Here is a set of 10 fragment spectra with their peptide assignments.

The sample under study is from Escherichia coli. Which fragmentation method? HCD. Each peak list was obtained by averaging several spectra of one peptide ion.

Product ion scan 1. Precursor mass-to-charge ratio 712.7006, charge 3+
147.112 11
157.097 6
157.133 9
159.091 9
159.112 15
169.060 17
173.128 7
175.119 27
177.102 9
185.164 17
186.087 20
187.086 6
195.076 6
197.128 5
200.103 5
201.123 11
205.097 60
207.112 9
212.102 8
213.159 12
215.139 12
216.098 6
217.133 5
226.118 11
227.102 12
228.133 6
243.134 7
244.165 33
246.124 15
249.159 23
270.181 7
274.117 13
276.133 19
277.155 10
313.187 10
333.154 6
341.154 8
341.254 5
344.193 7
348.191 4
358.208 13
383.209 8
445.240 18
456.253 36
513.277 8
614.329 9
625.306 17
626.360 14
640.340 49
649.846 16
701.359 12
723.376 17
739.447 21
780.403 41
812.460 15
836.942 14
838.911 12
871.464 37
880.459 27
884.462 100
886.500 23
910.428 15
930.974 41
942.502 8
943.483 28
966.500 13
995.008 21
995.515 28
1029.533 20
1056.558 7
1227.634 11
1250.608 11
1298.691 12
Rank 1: FGATSINFATNKPFPSPPSR
P(correct): 99%
Species: Escherichia coli
Explained peaks: 175.119 (y1) | 456.253 (y4) | 640.340 (y6) | 884.462 (y8) | 1227.634 (y11) | 614.329 (y11²⁺) | 1298.691 (y12) | 649.846 (y12²⁺) | 723.376 (y13²⁺) | 780.403 (y14²⁺) | 836.942 (y15²⁺) | 880.459 (y16²⁺) | 930.974 (y17²⁺) | 966.500 (y18²⁺) | 995.008 (y19²⁺) | 205.097 (b2) | 276.133 (b3) | 187.086 (b2-H2O) | 177.102 (a2) | 173.128 (internal SI-CO) | 201.123 (internal SI) | 216.098 (internal TN) | 228.133 (internal IN) | 333.154 (internal NFA) | 344.193 (internal TNK) | 995.515 (y19²⁺ 13C)

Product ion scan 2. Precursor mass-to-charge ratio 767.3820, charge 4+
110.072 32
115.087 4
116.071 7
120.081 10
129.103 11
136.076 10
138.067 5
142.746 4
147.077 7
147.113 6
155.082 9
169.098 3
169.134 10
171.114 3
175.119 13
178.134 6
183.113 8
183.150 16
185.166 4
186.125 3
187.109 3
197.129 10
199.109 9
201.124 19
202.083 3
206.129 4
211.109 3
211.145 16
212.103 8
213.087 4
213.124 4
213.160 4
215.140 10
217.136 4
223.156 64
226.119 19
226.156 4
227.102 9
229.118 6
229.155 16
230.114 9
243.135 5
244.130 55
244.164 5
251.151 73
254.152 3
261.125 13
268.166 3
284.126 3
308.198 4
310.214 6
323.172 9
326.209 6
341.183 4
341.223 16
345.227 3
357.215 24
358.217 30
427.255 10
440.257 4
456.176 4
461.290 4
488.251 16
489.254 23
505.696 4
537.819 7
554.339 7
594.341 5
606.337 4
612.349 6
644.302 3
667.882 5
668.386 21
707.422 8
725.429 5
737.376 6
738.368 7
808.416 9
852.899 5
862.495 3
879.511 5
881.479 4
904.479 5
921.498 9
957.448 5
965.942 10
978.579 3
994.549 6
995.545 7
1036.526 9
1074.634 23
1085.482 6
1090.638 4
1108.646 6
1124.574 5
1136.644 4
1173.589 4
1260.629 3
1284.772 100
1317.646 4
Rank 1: EVLNRIPGVSAPENN[+0.9840]GTGSHDLAMNFGIR
P(correct): 85%
Other possibilities: EVLNRIPGVSAPEN[+0.9840]NGTGSHDLAMNFGIR [15%]
Species: Escherichia coli
Explained peaks under the best match: 175.119 (y1) | 345.227 (y3) | 606.337 (y5) | 737.376 (y6) | 808.416 (y7) | 921.498 (y8) | 1036.526 (y9) | 1173.589 (y10) | 1260.629 (y11) | 1317.646 (y12) | 738.368 (y14²⁺) | 852.899 (y16²⁺) | 965.942 (y18²⁺) | 644.302 (y18³⁺) | 229.118 (b2) | 612.349 (b5) | 725.429 (b6) | 879.511 (b8) | 440.257 (b8²⁺) | 978.579 (b9) | 1136.644 (b11) | 904.479 (y8-NH3) | 211.109 (b2-H2O) | 594.341 (b5-H2O) | 707.422 (b6-H2O) | 862.495 (b8-NH3) | 201.124 (a2) | 1108.646 (a11) | 226.119 (internal GVS-H2O) | 244.130 (internal GVS) | 254.152 (internal PGV) | 268.166 (internal IPG) | 341.183 (internal PGVS) | 456.176 (internal PENN[+0.9840]) | 110.072 (immonium H) | 120.081 (immonium F)

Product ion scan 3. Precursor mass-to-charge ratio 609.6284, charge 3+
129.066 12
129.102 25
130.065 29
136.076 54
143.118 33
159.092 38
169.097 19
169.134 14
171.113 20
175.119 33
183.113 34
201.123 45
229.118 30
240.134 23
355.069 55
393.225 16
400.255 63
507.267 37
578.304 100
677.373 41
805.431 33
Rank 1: EVVYTDWEQVANFAR
P(correct): 99%
Species: Escherichia coli
Explained peaks: 175.119 (y1) | 393.225 (y3) | 507.267 (y4) | 578.304 (y5) | 677.373 (y6) | 805.431 (y7) | 229.118 (b2) | 201.123 (a2) | 143.118 (internal VA-CO) | 171.113 (internal VA) | 136.076 (immonium Y) | 159.092 (immonium W)

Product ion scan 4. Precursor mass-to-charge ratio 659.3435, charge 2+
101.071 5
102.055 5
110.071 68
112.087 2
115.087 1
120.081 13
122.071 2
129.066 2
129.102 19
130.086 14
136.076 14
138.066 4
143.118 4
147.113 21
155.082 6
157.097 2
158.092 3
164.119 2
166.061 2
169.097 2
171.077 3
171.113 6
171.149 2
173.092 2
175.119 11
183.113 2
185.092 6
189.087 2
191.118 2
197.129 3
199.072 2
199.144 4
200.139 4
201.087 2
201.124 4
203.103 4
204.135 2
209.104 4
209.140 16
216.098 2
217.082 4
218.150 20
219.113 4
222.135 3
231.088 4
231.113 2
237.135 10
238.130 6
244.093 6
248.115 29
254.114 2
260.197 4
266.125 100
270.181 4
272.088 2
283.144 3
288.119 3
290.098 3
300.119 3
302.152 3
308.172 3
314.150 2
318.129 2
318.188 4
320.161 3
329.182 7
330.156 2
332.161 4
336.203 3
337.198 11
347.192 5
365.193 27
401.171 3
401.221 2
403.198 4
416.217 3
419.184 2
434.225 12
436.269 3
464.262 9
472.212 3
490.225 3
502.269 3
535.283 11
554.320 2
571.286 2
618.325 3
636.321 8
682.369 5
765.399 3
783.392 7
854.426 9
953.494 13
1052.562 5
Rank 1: GAHVVAFTTSEAK
P(correct): 99%
Species: Escherichia coli
Explained peaks: 147.113 (y1) | 218.150 (y2) | 347.192 (y3) | 434.225 (y4) | 636.321 (y6) | 854.426 (y8) | 953.494 (y9) | 1052.562 (y10) | 129.066 (b2) | 266.125 (b3) | 365.193 (b4) | 464.262 (b5) | 682.369 (b7) | 129.102 (y1-H2O) | 130.086 (y1-NH3) | 200.139 (y2-H2O) | 201.124 (y2-NH3) | 329.182 (y3-H2O) | 416.217 (y4-H2O) | 248.115 (b3-H2O) | 765.399 (b8-H2O) | 101.071 (a2) | 238.130 (a3) | 337.198 (a4) | 436.269 (a5) | 143.118 (internal VA-CO) | 171.077 (internal TS-H2O) | 171.113 (internal VA) | 171.149 (internal VV-CO) | 173.092 (internal EA-CO) | 185.092 (internal TT-H2O) | 189.087 (internal TS) | 191.118 (internal AF-CO) | 199.072 (internal SE-H2O) | 199.144 (internal VV) | 201.087 (internal EA) | 203.103 (internal TT) | 209.104 (internal AH) | 209.140 (internal HV-CO) | 217.082 (internal SE) | 219.113 (internal AF) | 237.135 (internal HV) | 270.181 (internal VVA) | 288.119 (internal SEA) | 300.119 (internal TSE-H2O) | 302.152 (internal AFT-H2O) | 308.172 (internal AHV) | 318.129 (internal TSE) | 320.161 (internal AFT) | 336.203 (internal HVV) | 419.184 (internal TTSE) | 102.055 (immonium E) | 110.071 (immonium H) | 120.081 (immonium F)

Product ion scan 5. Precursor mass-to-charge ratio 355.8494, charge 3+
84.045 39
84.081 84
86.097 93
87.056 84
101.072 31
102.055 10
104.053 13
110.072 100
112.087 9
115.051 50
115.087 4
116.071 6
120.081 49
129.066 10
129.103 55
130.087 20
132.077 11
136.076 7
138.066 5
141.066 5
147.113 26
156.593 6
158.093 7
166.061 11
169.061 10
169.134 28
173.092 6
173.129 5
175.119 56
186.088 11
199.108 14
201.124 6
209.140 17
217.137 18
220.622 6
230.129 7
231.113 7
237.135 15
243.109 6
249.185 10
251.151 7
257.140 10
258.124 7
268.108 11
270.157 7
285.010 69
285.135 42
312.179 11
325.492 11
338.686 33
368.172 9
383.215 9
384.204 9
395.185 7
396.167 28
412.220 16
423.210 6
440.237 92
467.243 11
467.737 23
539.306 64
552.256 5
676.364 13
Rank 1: GGQFHVGAHR
P(correct): 99%
Species: Escherichia coli
Explained peaks: 175.119 (y1) | 312.179 (y2) | 156.593 (y2²⁺) | 383.215 (y3) | 440.237 (y4) | 220.622 (y4²⁺) | 539.306 (y5) | 270.157 (y5²⁺) | 676.364 (y6) | 338.686 (y6²⁺) | 412.220 (y7²⁺) | 115.051 (b2) | 243.109 (b3) | 158.093 (y1-NH3) | 423.210 (y4-NH3) | 467.737 (y8-NH3²⁺) | 87.056 (a2) | 129.066 (internal GA) | 186.088 (internal GQ) | 209.140 (internal HV-CO) | 237.135 (internal HV) | 257.140 (internal FH-CO) | 285.135 (internal FH) | 384.204 (internal FHV) | 84.045 (immonium Q-NH3) | 101.072 (immonium Q) | 110.072 (immonium H) | 112.087 (immonium R-NH3) | 120.081 (immonium F)

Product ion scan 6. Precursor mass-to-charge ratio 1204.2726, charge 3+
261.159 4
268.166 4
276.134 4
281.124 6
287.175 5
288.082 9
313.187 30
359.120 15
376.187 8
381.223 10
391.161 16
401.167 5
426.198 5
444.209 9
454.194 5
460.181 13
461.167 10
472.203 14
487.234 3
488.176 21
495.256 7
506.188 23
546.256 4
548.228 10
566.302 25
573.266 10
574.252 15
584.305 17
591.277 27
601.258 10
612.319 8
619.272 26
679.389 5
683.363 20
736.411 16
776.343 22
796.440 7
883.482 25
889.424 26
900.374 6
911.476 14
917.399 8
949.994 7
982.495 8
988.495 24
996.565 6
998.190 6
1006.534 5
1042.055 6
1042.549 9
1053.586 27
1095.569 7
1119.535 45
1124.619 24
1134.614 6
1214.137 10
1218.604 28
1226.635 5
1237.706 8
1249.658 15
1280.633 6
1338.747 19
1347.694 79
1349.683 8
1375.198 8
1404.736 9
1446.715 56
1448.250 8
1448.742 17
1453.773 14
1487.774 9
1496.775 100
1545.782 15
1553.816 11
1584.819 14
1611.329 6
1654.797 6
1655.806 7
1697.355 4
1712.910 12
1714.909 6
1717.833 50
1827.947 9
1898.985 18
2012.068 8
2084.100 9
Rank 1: FAGDDLPSNPVAC[+57.0215]ALAIADKMDTLAGIFGIGQHPK
P(correct): 99%
Species: Escherichia coli
Explained peaks: 381.223 (y3) | 566.302 (y5) | 679.389 (y6) | 736.411 (y7) | 883.482 (y8) | 996.565 (y9) | 1053.586 (y10) | 1124.619 (y11) | 1237.706 (y12) | 1338.747 (y13) | 1453.773 (y14) | 1584.819 (y15) | 1712.910 (y16) | 1827.947 (y17) | 1898.985 (y18) | 949.994 (y18²⁺) | 2012.068 (y19) | 1006.534 (y19²⁺) | 1042.055 (y20²⁺) | 1214.137 (y23²⁺) | 1249.658 (y24²⁺) | 1347.694 (y26²⁺) | 1404.736 (y27²⁺) | 1448.250 (y28²⁺) | 1496.775 (y29²⁺) | 276.134 (b3) | 391.161 (b4) | 506.188 (b5) | 619.272 (b6) | 917.399 (b9) | 1487.774 (y29-H2O²⁺) | 488.176 (b5-H2O) | 601.258 (b6-H2O) | 900.374 (b9-NH3) | 591.277 (a6) | 261.159 (internal IF) | 268.166 (internal PVA) | 288.082 (internal GDD) | 359.120 (internal AGDD) | 401.167 (internal GDDL) | 495.256 (internal PSNPV) | 612.319 (internal PVAC[+57.0215]AL) | 1042.549 (y20²⁺ 13C) | 1448.742 (y28²⁺ 13C)

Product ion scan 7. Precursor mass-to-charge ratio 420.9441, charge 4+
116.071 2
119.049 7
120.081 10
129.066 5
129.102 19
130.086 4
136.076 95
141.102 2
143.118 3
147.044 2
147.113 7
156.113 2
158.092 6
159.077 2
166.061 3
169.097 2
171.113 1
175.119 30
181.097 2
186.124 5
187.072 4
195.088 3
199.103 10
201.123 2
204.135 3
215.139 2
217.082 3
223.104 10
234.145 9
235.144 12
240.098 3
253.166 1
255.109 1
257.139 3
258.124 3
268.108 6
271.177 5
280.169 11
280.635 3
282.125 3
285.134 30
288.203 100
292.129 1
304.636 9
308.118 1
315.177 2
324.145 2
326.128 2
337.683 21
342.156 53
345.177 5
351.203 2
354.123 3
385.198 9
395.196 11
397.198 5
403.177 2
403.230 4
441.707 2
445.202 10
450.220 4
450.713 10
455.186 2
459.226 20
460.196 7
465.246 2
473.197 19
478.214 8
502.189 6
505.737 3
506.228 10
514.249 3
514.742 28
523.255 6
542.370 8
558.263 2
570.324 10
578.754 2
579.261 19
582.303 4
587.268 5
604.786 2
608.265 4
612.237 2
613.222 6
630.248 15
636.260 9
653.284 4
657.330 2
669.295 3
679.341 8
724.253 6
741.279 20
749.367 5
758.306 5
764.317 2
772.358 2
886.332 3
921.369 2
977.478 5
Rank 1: FHGMYQQDDRDIR
P(correct): 99%
Species: Escherichia coli
Explained peaks: 175.119 (y1) | 288.203 (y2) | 403.230 (y3) | 280.169 (y4²⁺) | 337.683 (y5²⁺) | 395.196 (y6²⁺) | 459.226 (y7²⁺) | 523.255 (y8²⁺) | 604.786 (y9²⁺) | 285.134 (b2) | 342.156 (b3) | 473.197 (b4) | 636.260 (b5) | 764.317 (b6) | 158.092 (y1-NH3) | 271.177 (y2-NH3) | 657.330 (y5-NH3) | 772.358 (y6-NH3) | 450.220 (y7-H2O²⁺) | 450.713 (y7-NH3²⁺) | 514.249 (y8-H2O²⁺) | 514.742 (y8-NH3²⁺) | 324.145 (b3-H2O) | 455.186 (b4-H2O) | 257.139 (a2) | 445.202 (a4) | 608.265 (a5) | 195.088 (internal HG) | 292.129 (internal YQ) | 326.128 (internal HGM) | 502.189 (internal DDRD) | 120.081 (immonium F) | 136.076 (immonium Y)

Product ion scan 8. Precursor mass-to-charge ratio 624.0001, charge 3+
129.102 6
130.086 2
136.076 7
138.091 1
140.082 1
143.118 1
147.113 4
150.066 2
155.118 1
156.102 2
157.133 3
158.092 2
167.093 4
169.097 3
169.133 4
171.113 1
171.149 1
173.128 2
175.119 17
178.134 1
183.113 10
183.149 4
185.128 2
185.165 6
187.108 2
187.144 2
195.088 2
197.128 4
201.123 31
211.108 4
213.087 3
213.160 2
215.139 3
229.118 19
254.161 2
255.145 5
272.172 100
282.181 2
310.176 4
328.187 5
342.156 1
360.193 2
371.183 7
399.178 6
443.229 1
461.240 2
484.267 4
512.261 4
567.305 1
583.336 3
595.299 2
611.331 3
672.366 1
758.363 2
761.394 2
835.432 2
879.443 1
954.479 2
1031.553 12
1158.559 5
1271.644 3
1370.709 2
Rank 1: EVVIGFGHPVYTIADPR
P(correct): 90%
Species: Escherichia coli
Explained peaks: 175.119 (y1) | 272.172 (y2) | 672.366 (y6) | 835.432 (y7) | 1031.553 (y9) | 229.118 (b2) | 328.187 (b3) | 158.092 (y1-NH3) | 254.161 (y2-H2O) | 255.145 (y2-NH3) | 211.108 (b2-H2O) | 310.176 (b3-H2O) | 201.123 (a2) | 143.118 (internal IG-CO) | 157.133 (internal IA-CO) | 167.093 (internal GH-CO) | 169.133 (internal PV-CO) | 171.113 (internal IG) | 185.128 (internal IA) | 185.165 (internal VI-CO) | 187.144 (internal TI-CO) | 195.088 (internal GH) | 197.128 (internal PV) | 213.087 (internal DP) | 213.160 (internal VI) | 215.139 (internal TI) | 342.156 (internal FGH) | 360.193 (internal PVY) | 399.178 (internal GFGH) | 461.240 (internal PVYT) | 136.076 (immonium Y)

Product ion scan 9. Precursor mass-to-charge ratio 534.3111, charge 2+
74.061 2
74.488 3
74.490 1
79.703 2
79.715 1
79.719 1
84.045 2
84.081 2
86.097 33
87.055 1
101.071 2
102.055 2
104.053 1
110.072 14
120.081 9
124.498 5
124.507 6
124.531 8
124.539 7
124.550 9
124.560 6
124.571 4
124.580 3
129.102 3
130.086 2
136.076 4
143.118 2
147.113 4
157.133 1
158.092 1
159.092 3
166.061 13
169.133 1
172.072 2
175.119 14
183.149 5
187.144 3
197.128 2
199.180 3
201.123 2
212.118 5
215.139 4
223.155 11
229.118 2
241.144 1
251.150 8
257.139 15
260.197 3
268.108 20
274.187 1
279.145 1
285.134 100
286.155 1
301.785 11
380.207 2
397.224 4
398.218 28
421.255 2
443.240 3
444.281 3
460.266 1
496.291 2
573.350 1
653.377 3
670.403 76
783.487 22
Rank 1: FHIPLWVR
P(correct): 99%
Species: Escherichia coli
Explained peaks: 175.119 (y1) | 274.187 (y2) | 460.266 (y3) | 573.350 (y4) | 670.403 (y5) | 783.487 (y6) | 285.134 (b2) | 398.218 (b3) | 158.092 (y1-NH3) | 443.240 (y3-NH3) | 653.377 (y5-NH3) | 380.207 (b3-H2O) | 257.139 (a2) | 223.155 (internal HI-CO) | 251.150 (internal HI) | 286.155 (internal WV) | 397.224 (internal PLW) | 496.291 (internal PLWV) | 86.097 (immonium L/I) | 110.072 (immonium H) | 120.081 (immonium F) | 159.092 (immonium W)

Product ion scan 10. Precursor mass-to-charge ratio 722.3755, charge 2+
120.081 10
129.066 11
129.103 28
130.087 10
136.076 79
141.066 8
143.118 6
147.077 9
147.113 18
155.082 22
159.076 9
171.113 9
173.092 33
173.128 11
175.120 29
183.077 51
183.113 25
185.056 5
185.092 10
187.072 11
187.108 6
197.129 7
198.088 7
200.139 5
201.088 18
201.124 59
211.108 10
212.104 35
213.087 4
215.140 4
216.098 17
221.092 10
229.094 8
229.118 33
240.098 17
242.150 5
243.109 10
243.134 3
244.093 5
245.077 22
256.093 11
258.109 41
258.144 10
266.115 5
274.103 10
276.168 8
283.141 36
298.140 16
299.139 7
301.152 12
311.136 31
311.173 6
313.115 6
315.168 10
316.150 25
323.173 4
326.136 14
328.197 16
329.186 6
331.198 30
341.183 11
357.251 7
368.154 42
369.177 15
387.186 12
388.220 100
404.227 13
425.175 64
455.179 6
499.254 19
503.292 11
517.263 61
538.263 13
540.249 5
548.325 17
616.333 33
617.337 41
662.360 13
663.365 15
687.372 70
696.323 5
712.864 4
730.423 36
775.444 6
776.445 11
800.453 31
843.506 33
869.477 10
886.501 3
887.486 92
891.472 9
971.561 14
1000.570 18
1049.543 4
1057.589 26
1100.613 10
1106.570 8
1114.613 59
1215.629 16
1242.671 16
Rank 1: EVDEQLLNVQTR
P(correct): 99%
Explained peaks: 175.120 (y1) | 276.168 (y2) | 404.227 (y3) | 503.292 (y4) | 617.337 (y5) | 730.423 (y6) | 843.506 (y7) | 971.561 (y8) | 1100.613 (y9) | 1215.629 (y10) | 229.118 (b2) | 211.108 (b2-H2O) | 326.136 (b3-H2O) | 455.179 (b4-H2O) | 696.323 (b6-H2O) | 201.124 (a2) | 316.150 (a3)